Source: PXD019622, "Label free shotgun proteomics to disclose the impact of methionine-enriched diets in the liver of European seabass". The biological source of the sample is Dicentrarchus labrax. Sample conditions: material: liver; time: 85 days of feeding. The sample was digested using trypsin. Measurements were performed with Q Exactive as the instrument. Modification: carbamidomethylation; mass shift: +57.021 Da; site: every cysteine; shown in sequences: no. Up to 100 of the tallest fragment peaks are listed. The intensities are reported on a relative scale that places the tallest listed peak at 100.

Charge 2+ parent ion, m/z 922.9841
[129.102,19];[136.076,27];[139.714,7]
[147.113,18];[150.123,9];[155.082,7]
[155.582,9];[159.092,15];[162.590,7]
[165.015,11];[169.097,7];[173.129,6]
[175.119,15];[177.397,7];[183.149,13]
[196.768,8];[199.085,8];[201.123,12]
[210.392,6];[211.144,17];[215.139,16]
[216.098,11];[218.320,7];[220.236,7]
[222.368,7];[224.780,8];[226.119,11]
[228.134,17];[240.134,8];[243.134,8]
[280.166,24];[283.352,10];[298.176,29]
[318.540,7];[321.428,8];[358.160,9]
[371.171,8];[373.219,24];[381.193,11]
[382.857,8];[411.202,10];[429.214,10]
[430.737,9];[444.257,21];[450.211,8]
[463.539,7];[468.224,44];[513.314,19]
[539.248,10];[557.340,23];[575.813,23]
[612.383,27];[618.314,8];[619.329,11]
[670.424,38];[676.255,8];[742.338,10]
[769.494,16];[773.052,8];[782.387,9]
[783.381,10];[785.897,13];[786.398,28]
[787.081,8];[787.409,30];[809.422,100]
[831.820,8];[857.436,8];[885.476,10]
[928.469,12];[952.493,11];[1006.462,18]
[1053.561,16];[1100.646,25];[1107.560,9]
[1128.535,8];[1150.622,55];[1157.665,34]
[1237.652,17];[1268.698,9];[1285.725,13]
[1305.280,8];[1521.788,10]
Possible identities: {"VQPPWSPPAGTDVPQLR": 0.99}
Elemental formula: C84H129N23O24
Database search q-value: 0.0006
From protein: Cysteine--tRNA ligase, cytoplasmic (cars1, A0A8C4EUS7)
Location: 103-119
Precursor neutral mass: 1843.954 Da
Assigned peaks: y1 (175.119); y4 (513.314); y5 (612.383); y8 (885.476); y10 (1053.561); y11 (1150.622); y11++ (575.813); y12 (1237.652); y12++ (619.329); y15++ (809.422); b2 (228.134); internal PAG (226.119); internal PWS (371.171); internal PPW (381.193); internal PPWS (468.224); internal PPAGTD (539.248); Imm-W (159.092)